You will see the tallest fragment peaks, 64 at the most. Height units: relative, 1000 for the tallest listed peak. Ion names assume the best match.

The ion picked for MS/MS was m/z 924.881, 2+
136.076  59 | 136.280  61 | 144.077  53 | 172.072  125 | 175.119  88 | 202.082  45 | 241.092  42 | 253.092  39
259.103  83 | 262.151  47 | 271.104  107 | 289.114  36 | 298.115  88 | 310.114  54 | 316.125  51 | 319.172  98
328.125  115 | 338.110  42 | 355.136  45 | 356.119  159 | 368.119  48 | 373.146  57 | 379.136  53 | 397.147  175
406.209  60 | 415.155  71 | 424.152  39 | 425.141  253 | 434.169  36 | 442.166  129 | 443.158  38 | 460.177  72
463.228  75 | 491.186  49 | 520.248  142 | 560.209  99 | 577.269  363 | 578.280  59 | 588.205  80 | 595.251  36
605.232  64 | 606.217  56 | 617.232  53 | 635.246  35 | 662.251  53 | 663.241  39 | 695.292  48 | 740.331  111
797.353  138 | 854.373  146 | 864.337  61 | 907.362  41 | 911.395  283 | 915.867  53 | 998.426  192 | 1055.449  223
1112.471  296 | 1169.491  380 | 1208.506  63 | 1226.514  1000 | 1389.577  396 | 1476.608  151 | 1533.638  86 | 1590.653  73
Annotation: 175.119: y1 +R; 262.151: y2 +S; 319.172: y3 +G; 406.209: y4 +S; 463.228: y5 +G; 520.248: y6 +G; 577.269: y7 +G; 740.331: y8 +Y; 797.353: y9 +G; 854.373: y10 +G; 911.395: y11 +G; 998.426: y12 +S; 1055.449: y13 +G; 1112.471: y14 +G; 1169.491: y15 +G; 1226.514: y16 +G; 1389.577: y17 +Y; 695.292: y17^2+; 1476.608: y18 +S; 1533.638: y19 +G; 1590.653: y20 +G; 172.072: b2 +(+57.02)-GG; 259.103: b3 +S; 316.125: b4 +G; 373.146: b5 +G; 460.177: b6 +S; 1208.506: y16-18; 241.092: b3-18; 298.115: b4-18; 355.136: b5-18; 442.166: b6-18; 605.232: b7-18; 662.251: b8-18; 144.077: a2; 915.867: precursor-18^2+; 202.082: internal GSG; 289.114: internal SGGS; 136.076: imm Y
Candidate: (+57.02)-GGSGGSYGGGGSGGGYGGGSGSR - 0.30

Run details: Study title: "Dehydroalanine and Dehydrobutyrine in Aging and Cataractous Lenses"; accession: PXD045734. The biological material was derived from Homo sapiens. Conditions of this sample: material: lens fiber cells; extract: urea-insoluble fraction; lens region: inner nucleus. Cleavage enzyme: trypsin. The fragmentation method was HCD, and the measurements were made on Q Exactive.